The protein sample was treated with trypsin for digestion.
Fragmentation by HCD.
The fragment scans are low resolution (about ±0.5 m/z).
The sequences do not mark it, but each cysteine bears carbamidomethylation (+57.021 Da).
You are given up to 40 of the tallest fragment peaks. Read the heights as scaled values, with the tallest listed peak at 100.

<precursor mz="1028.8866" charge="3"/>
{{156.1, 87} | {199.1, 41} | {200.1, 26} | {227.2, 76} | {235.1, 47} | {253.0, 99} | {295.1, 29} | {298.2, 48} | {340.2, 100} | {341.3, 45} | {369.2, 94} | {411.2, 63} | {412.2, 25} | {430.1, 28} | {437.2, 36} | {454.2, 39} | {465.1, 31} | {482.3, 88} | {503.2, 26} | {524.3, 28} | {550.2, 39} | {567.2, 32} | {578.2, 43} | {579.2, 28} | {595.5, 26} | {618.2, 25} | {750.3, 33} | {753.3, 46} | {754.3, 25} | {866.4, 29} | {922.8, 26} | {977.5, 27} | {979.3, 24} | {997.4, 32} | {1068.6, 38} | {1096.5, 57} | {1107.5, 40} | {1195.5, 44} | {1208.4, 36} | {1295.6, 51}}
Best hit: LLILAAPPVGNIGDCSVVSTIQLADQVSPH
Reliability: 90%
Mods: only the fixed ones; Elemental formula: C136H226N36O43S; Theoretical neutral mass: 3083.6325 Da; Precursor mass error: +1.8 ppm; Matched intensity: 45%; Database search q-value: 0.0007; Peptide ends: one end was not made by the enzyme; Residues the ladder does not order: I3-A5, P7-V18, I21-Q22, A24-D25, Q26-S28
Fragment assignments: y1 156.1, y2 253.0, y5 567.2, y7 753.3, y8 866.4, y10 1107.5, y11 1208.4, y12 1295.6, b2 227.2, b5 524.3, b6 595.5, y2-H2O 235.1, y9-NH3 977.5, a2 199.1, b3 or y3 340.2, y7 iso1 754.3